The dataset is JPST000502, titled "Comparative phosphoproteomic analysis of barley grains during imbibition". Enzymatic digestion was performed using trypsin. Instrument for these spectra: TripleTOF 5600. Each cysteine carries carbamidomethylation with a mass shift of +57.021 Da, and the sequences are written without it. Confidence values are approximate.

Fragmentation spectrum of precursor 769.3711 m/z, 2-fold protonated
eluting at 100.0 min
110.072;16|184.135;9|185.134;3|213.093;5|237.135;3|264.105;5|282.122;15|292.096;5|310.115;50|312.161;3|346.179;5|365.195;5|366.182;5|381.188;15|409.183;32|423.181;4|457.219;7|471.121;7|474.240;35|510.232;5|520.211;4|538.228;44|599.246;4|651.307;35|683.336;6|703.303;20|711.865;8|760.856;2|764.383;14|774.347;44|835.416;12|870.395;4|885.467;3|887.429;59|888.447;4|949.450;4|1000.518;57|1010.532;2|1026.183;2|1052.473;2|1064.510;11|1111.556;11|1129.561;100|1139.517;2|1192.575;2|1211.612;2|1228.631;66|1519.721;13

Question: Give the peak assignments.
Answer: 110.072 H immonium; 237.135 internal HV; 282.122 a3; 310.115 b3; 381.188 a4; 409.183 b4; 510.232 a5; 520.211 b5-H2O; 538.228 b5; 651.307 b6; 683.336 y10^2; 711.865 y11^2; 760.856 p-NH3^2; 764.383 b7; 774.347 y5; 870.395 y6-NH3; 887.429 y6; 1000.518 y7; 1111.556 y8-H2O; 1129.561 y8; 1211.612 y9-NH3; 1228.631 y9

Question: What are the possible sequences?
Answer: DGHVEILKY(ph)DLR (99%)

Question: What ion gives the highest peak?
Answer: The ion y8 accounts for m/z 1129.561: the last 8 residues (EILKYDLR), charge 1+.

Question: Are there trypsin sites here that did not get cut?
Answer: 1 left uncut: after K8.